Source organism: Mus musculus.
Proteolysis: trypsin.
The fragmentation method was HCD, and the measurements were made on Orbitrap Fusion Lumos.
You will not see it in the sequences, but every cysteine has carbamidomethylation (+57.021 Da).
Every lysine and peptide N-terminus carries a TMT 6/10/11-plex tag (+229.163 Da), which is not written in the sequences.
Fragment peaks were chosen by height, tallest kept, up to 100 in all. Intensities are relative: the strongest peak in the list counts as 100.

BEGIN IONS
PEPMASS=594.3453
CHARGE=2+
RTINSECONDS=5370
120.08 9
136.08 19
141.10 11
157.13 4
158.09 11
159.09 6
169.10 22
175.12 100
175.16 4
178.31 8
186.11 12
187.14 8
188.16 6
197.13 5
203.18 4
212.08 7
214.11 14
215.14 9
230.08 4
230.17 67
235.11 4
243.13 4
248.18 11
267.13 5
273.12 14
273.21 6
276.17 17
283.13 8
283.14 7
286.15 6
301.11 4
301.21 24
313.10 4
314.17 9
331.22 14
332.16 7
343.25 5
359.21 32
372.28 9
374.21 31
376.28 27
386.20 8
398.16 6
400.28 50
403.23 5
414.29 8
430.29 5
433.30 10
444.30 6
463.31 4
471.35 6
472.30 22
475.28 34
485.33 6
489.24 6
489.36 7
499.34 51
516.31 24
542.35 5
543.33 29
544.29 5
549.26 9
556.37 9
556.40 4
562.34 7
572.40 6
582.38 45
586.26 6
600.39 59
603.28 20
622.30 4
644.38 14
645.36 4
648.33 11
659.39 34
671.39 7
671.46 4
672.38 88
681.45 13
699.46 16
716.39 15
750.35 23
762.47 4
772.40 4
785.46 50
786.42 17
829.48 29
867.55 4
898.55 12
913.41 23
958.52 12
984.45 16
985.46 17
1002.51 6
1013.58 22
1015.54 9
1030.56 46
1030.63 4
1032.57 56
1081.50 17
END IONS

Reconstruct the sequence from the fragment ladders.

Precursor m/z = 594.3453, charge = 2+, neutral mass = 1186.676 Da.

y fragments, read from the C-terminus, starting with one water and one proton (19.018):
y1 175.12: +156.10 = R
y3 403.23: +228.11 = possibly D + L/I, or E + V, or M + P (order not shown)
y4 516.31: +113.08 = L/I
y5 645.36: +129.05 = E
y6 716.39: +71.03 = A
y7 829.48: +113.09 = L/I
From the last y ion up to MH+: 358.20 = E with the terminal +229.16

b ions in order from the N-terminus, measured from a proton (1.007):
b1 359.21: +358.20 = E with the terminal +229.16
b2 472.30: +113.09 = L/I
b3 543.33: +71.03 = A
b4 672.38: +129.05 = E
b5 785.46: +113.08 = L/I
b6 898.55: +113.09 = L/I
b7 1013.58: +115.03 = D
MH+ - H2O - last b ion: 156.09 = R

The peptide that matches is ELAELLDR, with a calculated mass of 1186.676 Da. Telling L from I takes more than these masses.

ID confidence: 99%
Labelled peaks:
y1	175.12
b4	672.38
cleaved tag	230.17
b5	785.46
b1	359.21
y7	829.48
b3	543.33
y4	516.31
b7	1013.58
b2	472.30
y6	716.39
y2-NH3	273.12
a1	331.22
a4	644.38
b6	898.55
y1-NH3	158.09
int LAE	314.17
y3-NH3	386.20
a2	444.30
y3	403.23
y5	645.36